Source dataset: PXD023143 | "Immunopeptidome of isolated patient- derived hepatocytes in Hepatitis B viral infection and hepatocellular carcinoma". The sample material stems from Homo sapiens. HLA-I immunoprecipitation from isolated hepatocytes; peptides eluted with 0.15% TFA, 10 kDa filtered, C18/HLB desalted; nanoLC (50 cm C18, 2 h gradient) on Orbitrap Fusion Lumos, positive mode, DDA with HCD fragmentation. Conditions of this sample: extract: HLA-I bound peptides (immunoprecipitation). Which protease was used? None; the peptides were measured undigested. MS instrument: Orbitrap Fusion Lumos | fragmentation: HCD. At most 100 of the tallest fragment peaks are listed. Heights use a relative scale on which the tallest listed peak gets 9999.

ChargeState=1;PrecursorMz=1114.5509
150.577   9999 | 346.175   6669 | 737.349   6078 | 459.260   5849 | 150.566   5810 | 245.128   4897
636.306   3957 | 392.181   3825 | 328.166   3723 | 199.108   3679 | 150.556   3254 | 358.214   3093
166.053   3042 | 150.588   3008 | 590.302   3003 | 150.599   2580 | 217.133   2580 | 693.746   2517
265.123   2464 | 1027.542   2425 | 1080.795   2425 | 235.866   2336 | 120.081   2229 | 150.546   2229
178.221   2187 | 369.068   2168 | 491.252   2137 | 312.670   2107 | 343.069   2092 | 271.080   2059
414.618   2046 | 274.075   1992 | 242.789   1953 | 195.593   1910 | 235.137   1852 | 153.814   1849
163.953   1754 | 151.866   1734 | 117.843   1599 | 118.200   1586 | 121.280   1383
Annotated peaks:
  166.053 y1
  265.123 y2
  199.108 b2
  346.175 b3
  459.260 b4
  737.349 b6
  358.214 int. PFL
  392.181 int. LYD
  491.252 int. YDLV
  636.306 int. PFLYD
  120.081 imm F
Putative peptide: TPFLYDLVM(ox)
Estimated confidence: almost certain
Could also be: none
Modifications: oxidation on M9; Formula: C53H79N9O15S; Calculated mass: 1113.5416 Da; Bonds covered: 6 of 8; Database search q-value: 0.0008; Measured neutral mass: 1113.544 Da